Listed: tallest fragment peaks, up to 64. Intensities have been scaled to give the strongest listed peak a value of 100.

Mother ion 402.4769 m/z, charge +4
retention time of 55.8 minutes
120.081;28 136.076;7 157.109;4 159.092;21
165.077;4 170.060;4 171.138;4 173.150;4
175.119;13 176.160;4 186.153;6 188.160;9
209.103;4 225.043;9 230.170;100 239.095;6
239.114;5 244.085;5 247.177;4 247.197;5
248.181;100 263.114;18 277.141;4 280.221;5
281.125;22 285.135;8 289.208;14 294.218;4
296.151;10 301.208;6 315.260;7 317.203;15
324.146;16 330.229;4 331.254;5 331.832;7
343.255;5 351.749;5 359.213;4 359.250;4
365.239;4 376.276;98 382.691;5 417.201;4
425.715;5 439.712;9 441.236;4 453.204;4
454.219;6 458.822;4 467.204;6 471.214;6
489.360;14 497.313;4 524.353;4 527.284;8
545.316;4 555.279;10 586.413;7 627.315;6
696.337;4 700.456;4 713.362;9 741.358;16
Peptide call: [Acetyl]-THWFHRNPLK[TMT6plex]
Probability correct: 0.99
Mass error: +3.3 ppm; Intensity explained: 48%; Bond coverage: 7 of 9; Taxon: Mus musculus; Order not fixed by the main ion series: T1-H2, H5-R6
Interpreted peaks:
120.081;28(imm(F)) 136.076;7(?) 157.109;4(?) 159.092;21(imm(W))
165.077;4(?) 170.060;4(?) 171.138;4(?) 173.150;4(?)
175.119;13(?) 176.160;4(?) 186.153;6(?) 188.160;9(?)
209.103;4(?) 225.043;9(?) 230.170;100(intact tag) 239.095;6(?)
239.114;5(?) 244.085;5(?) 247.177;4(?) 247.197;5(?)
248.181;100(?) 263.114;18(b2-H2O+) 277.141;4(?) 280.221;5(?)
281.125;22(b2+) 285.135;8(?) 289.208;14(?) 294.218;4(?)
296.151;10(?) 301.208;6(?) 315.260;7(?) 317.203;15(?)
324.146;16(?) 330.229;4(?) 331.254;5(?) 331.832;7(?)
343.255;5(?) 351.749;5(?) 359.213;4(?) 359.250;4(y1-NH3+)
365.239;4(?) 376.276;98(y1+) 382.691;5(?) 417.201;4(?)
425.715;5(?) 439.712;9(?) 441.236;4(FHR internal) 453.204;4(?)
454.219;6(b6++) 458.822;4(?) 467.204;6(b3+) 471.214;6(HWF internal)
489.360;14(y2+) 497.313;4(y6++) 524.353;4(?) 527.284;8(?)
545.316;4(?) 555.279;10(FHRN internal) 586.413;7(y3+) 627.315;6(WFHR internal)
696.337;4(?) 700.456;4(y4+) 713.362;9(?) 741.358;16(?)

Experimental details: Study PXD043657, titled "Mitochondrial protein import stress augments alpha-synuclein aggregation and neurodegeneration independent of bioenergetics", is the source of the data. The sample was taken from Mus musculus. Sample conditions: material: spinal cord, Triton X-100 insoluble fraction; extract: 0.5% Triton X-100 insoluble fraction. The enzyme used for digestion was trypsin. Recorded on Orbitrap Fusion Lumos.